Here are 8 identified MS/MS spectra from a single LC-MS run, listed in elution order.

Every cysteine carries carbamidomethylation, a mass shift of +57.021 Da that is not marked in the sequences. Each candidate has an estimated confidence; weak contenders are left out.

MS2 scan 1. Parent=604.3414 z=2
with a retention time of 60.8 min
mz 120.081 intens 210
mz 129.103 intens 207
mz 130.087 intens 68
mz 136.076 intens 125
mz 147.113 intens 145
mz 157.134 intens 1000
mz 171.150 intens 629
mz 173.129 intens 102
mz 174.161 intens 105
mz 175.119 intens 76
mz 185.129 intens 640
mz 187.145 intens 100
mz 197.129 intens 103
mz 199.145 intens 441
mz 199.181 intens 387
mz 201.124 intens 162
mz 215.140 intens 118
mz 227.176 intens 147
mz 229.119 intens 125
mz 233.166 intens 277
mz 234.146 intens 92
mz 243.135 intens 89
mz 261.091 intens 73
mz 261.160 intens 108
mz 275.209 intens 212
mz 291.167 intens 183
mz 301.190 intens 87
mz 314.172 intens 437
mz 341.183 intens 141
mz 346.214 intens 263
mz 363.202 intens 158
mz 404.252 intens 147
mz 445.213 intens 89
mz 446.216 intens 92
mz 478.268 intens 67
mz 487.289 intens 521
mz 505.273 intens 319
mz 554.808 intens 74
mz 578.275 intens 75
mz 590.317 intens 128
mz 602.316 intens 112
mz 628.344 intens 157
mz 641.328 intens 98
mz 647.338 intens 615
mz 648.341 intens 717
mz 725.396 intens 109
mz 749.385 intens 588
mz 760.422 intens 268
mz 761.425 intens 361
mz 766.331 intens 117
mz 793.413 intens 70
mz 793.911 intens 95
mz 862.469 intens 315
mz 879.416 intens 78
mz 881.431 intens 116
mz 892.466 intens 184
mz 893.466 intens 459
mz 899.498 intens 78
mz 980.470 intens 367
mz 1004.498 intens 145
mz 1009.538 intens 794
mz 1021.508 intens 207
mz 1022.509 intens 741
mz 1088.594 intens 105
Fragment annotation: y1 +K (147.113), y2 +K (275.209), y4 +PD (487.289), y5 +D (602.316), y6 +F (749.385), y7 +I (862.469), y8 +F (1009.538), y8^2 (505.273), y9^2 +V (554.808), b2 +VV (199.145), b3 +F (346.214), y1-H2O (129.103), y1-NH3 (130.087), a2 (171.150), internal-PDK (341.183), F immonium (120.081)
Rank 1: VVFIFDPDKK
Assignment confidence: 99%
Also possible: none in contention
Looks chimeric with: AIEMLGGELGSK [z=2] - b2 (185.129), y2 (234.146), y3 (291.167), b3 (314.172), y4 (404.252), b4 (445.213), y6 (590.317), y7 (647.338), y8 (760.422)

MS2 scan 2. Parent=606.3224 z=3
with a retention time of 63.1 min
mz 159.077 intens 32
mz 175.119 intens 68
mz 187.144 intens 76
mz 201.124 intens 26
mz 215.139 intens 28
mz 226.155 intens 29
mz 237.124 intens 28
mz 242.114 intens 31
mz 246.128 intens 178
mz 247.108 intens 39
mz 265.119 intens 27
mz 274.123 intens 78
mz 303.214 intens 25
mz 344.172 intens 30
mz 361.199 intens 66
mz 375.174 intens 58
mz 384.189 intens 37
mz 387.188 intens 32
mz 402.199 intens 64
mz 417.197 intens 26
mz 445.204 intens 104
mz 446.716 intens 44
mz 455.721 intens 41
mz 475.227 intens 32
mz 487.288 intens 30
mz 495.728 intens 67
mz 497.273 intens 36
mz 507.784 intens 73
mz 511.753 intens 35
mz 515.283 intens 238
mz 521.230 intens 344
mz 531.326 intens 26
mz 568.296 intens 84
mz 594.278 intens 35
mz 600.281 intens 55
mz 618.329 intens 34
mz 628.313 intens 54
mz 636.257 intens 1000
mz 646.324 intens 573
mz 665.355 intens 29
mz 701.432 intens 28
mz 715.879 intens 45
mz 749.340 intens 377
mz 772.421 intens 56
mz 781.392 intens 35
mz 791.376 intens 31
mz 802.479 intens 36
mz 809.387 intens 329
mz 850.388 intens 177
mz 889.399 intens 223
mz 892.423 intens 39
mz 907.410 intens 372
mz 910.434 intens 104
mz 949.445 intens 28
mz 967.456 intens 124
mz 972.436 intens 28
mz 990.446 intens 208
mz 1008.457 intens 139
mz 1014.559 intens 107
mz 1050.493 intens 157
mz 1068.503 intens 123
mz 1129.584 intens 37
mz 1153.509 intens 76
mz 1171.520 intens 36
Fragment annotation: y2 +RK (303.214), y4 +ID (531.326), y6 +GI (701.432), y7 +T (802.479), y9 +PD (1014.559), y9^2 (507.784), y10 +D (1129.584), y12^2 +TV (665.355), y13^2 +T (715.879), y14^2 +L (772.421), b2 +CI (274.123), a2 (246.128)
Rank 1: CILTTVDPDTGIIDRK
Assignment confidence: 90%
Also possible: none in contention
Looks chimeric with: KGTDIMYTGTIDCWR [z=3] - y1 (175.119), y2 (361.199), b4 (402.199), b5 (515.283), y3 (521.230), y4 (636.257), b6 (646.324), y5 (749.340), b7 (809.387), y6 (850.388), y7 (907.410), b8 (910.434), b9 (967.456), y8 (1008.457), b10 (1068.503), y9 (1171.520)

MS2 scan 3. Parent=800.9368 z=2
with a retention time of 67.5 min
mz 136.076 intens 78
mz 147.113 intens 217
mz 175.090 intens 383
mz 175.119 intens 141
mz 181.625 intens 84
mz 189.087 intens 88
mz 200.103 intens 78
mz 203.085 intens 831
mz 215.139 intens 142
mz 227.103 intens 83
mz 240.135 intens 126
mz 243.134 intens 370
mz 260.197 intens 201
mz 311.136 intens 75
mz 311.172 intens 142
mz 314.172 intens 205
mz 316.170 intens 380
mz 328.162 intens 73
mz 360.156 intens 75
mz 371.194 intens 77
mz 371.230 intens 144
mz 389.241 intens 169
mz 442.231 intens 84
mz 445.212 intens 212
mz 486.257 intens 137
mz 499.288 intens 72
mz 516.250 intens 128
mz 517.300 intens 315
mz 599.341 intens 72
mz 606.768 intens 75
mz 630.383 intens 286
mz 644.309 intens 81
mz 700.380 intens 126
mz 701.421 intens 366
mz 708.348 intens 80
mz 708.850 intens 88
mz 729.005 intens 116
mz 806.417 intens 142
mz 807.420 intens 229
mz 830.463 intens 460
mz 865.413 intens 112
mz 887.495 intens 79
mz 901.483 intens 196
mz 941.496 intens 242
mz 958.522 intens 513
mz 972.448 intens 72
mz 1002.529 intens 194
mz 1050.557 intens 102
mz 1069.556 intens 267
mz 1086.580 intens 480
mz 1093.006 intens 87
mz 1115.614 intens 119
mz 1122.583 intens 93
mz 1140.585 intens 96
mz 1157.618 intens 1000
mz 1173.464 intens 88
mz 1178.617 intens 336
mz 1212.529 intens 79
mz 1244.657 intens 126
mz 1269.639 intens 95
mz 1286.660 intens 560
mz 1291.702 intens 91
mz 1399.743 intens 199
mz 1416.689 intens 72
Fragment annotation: y1 +K (147.113), y8 (901.483), y9 +T (1002.529), y10 +I (1115.614), y11 +E (1244.657), b4 (486.257), b5 +I (599.341)
Rank 1: DLKEITPEGLQMVK
Assignment confidence: 90%
Also possible: none in contention
Looks chimeric with: AMLEAQQEALQELK [z=2] - b2 (203.085), y2 (260.197), b3 (316.170), y3 (389.241), b4 (445.212), b5 (516.250), y4 (517.300), y5 (630.383), b6 (644.309), y6 (701.421), y7 (830.463), y8 (958.522), b9 (972.448), y9 (1086.580), y10 (1157.618), y11 (1286.660), y12 (1399.743)

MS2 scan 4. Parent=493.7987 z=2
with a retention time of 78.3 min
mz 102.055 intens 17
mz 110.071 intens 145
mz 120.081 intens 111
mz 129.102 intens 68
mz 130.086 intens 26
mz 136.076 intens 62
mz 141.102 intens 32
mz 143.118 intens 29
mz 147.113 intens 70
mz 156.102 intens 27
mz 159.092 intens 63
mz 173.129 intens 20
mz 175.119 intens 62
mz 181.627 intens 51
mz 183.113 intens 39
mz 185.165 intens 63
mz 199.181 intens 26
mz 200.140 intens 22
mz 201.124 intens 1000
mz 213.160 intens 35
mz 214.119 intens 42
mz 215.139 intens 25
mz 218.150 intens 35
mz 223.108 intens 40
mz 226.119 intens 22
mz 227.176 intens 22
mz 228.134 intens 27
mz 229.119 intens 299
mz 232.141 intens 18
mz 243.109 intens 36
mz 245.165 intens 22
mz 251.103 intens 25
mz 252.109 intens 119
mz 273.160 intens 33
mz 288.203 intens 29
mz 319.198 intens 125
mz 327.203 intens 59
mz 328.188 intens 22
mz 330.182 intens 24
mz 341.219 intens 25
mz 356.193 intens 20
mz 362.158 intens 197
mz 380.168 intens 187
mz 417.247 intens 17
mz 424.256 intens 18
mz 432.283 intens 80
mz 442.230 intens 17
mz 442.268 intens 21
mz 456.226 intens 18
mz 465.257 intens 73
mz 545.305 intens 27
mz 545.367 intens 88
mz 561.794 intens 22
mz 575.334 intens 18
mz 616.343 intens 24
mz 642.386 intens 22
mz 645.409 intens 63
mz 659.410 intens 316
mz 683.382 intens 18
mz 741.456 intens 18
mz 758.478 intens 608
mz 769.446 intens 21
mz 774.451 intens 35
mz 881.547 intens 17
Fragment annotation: y1 +K (147.113), y2 +A (218.150), y3 +T (319.198), y4 +L (432.283), y5 +L (545.367), y6 +N (659.410), y7 +V (758.478), b2 +DI (229.119), b3 +V (328.188), b4 +N (442.230), b7 +LLT (769.446), y1-H2O (129.102), y1-NH3 (130.086), y2-H2O (200.140), y6-NH3 (642.386), y7-NH3 (741.456), a2 (201.124), internal-IV-CO (185.165), internal-LL-CO (199.181), internal-IV (213.160), internal-VN (214.119), internal-LT (215.139), internal-LL (227.176), internal-NL (228.134), internal-IVN (327.203), internal-NLL (341.219), internal-NLLT (442.268)
Rank 1: DIVNLLTAK
Assignment confidence: 99%
Also possible: none in contention

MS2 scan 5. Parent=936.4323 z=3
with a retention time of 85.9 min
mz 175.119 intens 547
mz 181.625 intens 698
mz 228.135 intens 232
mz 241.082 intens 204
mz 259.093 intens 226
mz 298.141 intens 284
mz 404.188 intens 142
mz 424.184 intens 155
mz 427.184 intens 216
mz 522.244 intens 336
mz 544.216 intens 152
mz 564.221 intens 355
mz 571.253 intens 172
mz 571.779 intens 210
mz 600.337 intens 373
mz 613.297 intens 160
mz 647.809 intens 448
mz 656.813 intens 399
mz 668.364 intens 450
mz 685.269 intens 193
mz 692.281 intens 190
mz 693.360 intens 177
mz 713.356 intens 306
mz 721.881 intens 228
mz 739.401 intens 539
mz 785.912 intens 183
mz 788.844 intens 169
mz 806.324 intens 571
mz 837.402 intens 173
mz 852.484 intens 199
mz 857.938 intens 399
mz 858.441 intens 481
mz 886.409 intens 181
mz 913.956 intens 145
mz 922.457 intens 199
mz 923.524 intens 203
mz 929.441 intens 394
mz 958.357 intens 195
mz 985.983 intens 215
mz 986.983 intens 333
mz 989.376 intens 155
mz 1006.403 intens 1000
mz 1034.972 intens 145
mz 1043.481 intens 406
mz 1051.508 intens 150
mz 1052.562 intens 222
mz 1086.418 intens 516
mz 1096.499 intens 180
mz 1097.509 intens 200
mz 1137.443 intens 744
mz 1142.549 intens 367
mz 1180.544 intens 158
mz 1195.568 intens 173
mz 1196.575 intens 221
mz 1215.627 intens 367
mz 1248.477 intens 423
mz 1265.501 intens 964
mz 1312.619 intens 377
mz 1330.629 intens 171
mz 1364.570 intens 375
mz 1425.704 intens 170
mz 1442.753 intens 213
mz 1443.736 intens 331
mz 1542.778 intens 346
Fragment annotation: y1 +R (175.119), y3 +ND (404.188), y4 +C (564.221), y5 +Q (692.281), y6 +N (806.324), y8 +AE (1006.403), y9 +M (1137.443), y10 +Q (1265.501), y11 +V (1364.570), b9 (1043.481), b9^2 (522.244), b10 +V (1142.549), b10^2 (571.779), b12 +TS (1330.629), b14 +LV (1542.778), y8-NH3 (989.376), y10-NH3 (1248.477), b11-H2O^2 (613.297), b12-H2O (1312.619), b12-H2O^2 (656.813), b13-H2O (1425.704), b13-H2O^2 (713.356), internal-VQ (228.135)
Rank 1: IISHFSQDDVTSLVQMAENQCNDR
Assignment confidence: 99%
Also possible: none in contention

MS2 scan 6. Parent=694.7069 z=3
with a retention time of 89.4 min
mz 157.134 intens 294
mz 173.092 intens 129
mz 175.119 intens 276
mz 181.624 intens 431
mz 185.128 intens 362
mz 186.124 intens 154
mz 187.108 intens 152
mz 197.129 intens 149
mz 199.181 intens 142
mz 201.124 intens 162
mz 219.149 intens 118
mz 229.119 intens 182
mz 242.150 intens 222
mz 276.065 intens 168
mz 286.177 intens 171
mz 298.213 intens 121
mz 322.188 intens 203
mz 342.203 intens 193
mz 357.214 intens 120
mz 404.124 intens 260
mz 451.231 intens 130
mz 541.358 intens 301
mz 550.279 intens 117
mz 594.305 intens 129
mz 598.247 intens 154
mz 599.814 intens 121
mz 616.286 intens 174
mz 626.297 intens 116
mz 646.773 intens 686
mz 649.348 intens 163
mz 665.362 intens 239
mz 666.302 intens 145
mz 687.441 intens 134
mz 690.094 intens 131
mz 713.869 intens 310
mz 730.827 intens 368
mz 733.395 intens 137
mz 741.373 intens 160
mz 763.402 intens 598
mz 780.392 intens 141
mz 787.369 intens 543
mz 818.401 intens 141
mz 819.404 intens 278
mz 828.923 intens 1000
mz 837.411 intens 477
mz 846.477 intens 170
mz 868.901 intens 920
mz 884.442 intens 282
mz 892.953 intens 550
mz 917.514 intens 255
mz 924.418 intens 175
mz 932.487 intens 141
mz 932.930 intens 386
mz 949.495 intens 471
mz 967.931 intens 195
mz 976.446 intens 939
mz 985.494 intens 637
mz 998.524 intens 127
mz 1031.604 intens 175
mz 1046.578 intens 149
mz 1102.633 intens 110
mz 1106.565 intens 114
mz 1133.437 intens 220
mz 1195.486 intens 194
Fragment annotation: y1 +R (175.119), y4 +PLR (541.358), y10^2 (550.279), y11^2 +V (599.814), y12^2 +V (649.348), y13^2 +E (713.869), y14^2 +V (763.402), y15^2 +M (828.923), y16^2 +Q (892.953), y17^2 +L (949.495), b2 +AL (185.128), b3 +L (298.213), y16-NH3^2 (884.442), a2 (157.134)
Rank 1: ALLQMVEVVGAAEDDPLRR
Assignment confidence: 99%
Also possible: none in contention

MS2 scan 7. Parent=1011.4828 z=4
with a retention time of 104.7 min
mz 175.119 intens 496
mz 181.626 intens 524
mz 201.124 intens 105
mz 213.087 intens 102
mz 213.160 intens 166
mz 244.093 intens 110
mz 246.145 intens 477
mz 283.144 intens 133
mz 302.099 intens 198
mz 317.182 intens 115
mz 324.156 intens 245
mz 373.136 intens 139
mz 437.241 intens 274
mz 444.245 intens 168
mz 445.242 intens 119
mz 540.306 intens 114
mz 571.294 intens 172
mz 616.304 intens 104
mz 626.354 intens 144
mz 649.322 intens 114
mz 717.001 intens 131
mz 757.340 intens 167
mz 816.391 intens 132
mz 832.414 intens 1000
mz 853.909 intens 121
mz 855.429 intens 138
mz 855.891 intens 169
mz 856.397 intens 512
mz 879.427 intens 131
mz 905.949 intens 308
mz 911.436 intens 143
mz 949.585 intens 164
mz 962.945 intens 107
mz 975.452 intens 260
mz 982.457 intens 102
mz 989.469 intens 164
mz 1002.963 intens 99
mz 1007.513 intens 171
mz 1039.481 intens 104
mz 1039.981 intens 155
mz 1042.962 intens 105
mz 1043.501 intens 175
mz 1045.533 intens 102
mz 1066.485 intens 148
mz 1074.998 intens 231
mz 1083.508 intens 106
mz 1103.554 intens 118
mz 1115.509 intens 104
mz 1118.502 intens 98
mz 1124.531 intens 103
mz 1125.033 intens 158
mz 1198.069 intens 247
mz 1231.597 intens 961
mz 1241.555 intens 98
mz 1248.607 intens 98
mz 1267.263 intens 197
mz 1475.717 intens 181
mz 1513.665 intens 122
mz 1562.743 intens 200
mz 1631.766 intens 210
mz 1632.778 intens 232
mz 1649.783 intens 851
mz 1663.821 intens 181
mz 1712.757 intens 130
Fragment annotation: y2 +VQ (246.145), y3 +A (317.182), y4 +Q (445.242), b3 +ADD (302.099), b4 +A (373.136), b9 (989.469), b11 +IE (1231.597), b11^2 (616.304), b13 +PF (1475.717), b14 +S (1562.743), b15 +S (1649.783), b15-H2O (1631.766), b15-H2O^2 (816.391), internal-PPE (324.156), internal-PPEL (437.241), internal-PDVMK (571.294), internal-PPELPD (649.322), b15-H2O 13C (1632.778)
Rank 1: ADDAFEALRIEPFSSPPELPDVMKPQDSGGSANEQAVQ
Assignment confidence: 90%
Also possible: none in contention

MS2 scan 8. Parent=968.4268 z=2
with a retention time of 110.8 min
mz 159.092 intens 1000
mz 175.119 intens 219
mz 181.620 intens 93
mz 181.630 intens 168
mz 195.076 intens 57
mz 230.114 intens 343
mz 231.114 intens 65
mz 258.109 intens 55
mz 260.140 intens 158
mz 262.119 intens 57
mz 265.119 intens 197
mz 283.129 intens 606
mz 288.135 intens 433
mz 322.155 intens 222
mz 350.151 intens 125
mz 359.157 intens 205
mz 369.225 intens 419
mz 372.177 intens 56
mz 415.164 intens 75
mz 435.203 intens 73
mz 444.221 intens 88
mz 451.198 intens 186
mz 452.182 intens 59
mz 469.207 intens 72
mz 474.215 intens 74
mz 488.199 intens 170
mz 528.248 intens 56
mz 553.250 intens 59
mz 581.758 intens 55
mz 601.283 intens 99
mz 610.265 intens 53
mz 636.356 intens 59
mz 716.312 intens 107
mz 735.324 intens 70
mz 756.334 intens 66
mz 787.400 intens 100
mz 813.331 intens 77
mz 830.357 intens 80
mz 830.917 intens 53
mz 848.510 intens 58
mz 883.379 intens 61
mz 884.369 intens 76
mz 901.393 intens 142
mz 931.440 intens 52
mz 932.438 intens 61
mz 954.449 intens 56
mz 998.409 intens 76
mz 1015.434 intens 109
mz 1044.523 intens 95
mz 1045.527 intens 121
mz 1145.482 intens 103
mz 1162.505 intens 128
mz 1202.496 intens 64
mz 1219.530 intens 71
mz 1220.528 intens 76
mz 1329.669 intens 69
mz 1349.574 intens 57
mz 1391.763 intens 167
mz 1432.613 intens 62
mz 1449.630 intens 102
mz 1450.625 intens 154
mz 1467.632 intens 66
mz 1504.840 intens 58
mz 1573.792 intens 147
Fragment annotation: y2 +YT (283.129), y3 +W (469.207), y10 (1220.528), b2 +TQ (230.114), b3 +E (359.157), b4 +E (488.199), b5 +L (601.283), b6 +D (716.312), b7 +N (830.357), b8 +A (901.393), b9 +N (1015.434), b10 +F (1162.505), b11 +G (1219.530), b13 +FT (1467.632), y2-H2O (265.119), y3-H2O (451.198), y6-H2O (756.334), b7-NH3 (813.331), b8-H2O (883.379), b8-NH3 (884.369), b9-NH3 (998.409), b10-NH3 (1145.482), b11-NH3 (1202.496), b12-NH3 (1349.574), b13-H2O (1449.630), b13-NH3 (1450.625), internal-QE (258.109), internal-TW-CO (260.140), internal-NF (262.119), internal-TW (288.135), internal-WY-CO (322.155), internal-WY (350.151), internal-EEL (372.177), internal-FTW (435.203), W immonium (159.092)
Rank 1: TQEELDNANFGFTWYT
Assignment confidence: 98%
Also possible: none in contention

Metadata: In terms of species, the sample is from Cricetulus griseus. Recorded for this sample: strain: CHO-K1GS (non-antibody producing); material: cell pellet; medium: CD FortiCHO with 4 mM L-glutamine; treatment: cycloheximide before harvest; dose: 100 µg/ml for 5 min; time: 96 h (exponential phase). Proteins were cut into peptides with trypsin. Acquired on Orbitrap Eclipse with HCD.